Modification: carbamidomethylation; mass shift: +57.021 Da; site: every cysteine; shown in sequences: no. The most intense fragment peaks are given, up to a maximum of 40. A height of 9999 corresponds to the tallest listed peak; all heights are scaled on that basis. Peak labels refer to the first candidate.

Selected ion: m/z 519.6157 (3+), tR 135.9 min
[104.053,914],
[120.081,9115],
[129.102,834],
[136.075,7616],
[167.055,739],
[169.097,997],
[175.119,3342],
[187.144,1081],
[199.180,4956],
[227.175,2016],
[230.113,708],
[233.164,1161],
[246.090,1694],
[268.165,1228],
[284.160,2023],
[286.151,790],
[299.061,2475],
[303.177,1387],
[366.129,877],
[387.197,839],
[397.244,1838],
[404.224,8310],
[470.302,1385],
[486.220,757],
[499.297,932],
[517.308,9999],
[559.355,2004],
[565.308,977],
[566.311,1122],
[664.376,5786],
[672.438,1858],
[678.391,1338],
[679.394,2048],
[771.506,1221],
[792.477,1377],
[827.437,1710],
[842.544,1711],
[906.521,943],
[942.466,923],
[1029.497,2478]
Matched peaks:
517.308  y4
120.081  F immonium
404.224  y3
136.075  Y immonium
664.376  y5
199.180  a2
175.119  y1
1029.497  y8
227.175  b2
397.244  b4-H2O
827.437  y6
303.177  y2
499.297  y4-H2O
942.466  y7
366.129  internal SDY
387.197  y3-NH3
286.151  y2-NH3
230.113  internal TQ
Putative peptide: IISTISDYFLTQR, probability 99%
Mods: none | Calculated monoisotopic mass: 1555.8246 Da | Explained intensity: 68% | Bonds covered: 9 of 12 | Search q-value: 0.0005 | Neutral mass: 1555.825 Da

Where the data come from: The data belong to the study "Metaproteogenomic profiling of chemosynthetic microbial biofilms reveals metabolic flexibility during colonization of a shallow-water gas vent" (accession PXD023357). Recorded for this sample: organism: microbial mat metagenome (Epsilon- and Gammaproteobacteria); material: filamentous microbial biofilm; setting: shallow-water marine gas vent, about 3 m depth; extract: total protein, Laemmli buffer and urea, in-gel trypsin digest; method: label-free nanoLC-MS/MS, C18, Q Exactive HF, data-dependent acquisition. Protein digestion was performed with trypsin.